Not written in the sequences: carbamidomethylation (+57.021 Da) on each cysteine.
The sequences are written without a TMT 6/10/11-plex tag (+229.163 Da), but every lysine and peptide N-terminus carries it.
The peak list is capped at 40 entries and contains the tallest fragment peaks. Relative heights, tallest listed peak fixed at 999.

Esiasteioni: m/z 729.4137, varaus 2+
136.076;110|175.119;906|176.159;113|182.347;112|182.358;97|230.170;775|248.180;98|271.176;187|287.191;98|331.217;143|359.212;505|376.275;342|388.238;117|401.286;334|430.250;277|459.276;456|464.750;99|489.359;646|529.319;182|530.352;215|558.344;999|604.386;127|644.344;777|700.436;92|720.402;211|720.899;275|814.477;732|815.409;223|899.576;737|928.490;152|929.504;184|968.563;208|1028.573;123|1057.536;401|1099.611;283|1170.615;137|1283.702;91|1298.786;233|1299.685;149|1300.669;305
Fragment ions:
| m/z | ion |
|---|---|
| 175.119 | y1 |
| 230.170 | cleaved tag |
| 271.176 | y2-NH3 |
| 331.217 | a1 |
| 359.212 | b1 |
| 401.286 | y3 |
| 430.250 | b2 |
| 529.319 | b3 |
| 644.344 | b4 |
| 700.436 | y6 |
| 720.402 | precursor-H2O 2+ |
| 720.899 | precursor-NH3 2+ |
| 814.477 | y7 |
| 815.409 | b6 |
| 928.490 | b7 |
| 929.504 | y8 |
| 1028.573 | y9 |
| 1057.536 | b8 |
| 1099.611 | y10 |
| 1170.615 | b9 |
| 1283.702 | b10 |
Peptide: EAVDNGLELLR, 99%
Modifications: only the fixed ones; Molecular formula: C60[13C]4H109N16[15N]O21; Monoisotopic mass: 1456.8088 Da; Mass error: +2.7 ppm; Matched intensity: 57%; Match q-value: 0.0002; Observed mass: 1456.813 Da; Residues the ladder does not order: none
Probably mixed in: GTAVPVVDLK (2+, m/z 728.96): y1 376.275, b2 388.238, b3 459.276, y2 489.359, b4 558.344, y3 604.386, y6 899.576, b8 968.563

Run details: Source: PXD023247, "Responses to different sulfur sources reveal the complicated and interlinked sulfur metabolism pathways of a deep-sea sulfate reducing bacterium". Organism: Oceanidesulfovibrio marinus. Sample details: run type: fraction series; strain: CS1; material: cells. The proteins underwent trypsin digestion. Acquisition details: instrument Q Exactive Plus, fragmentation HCD.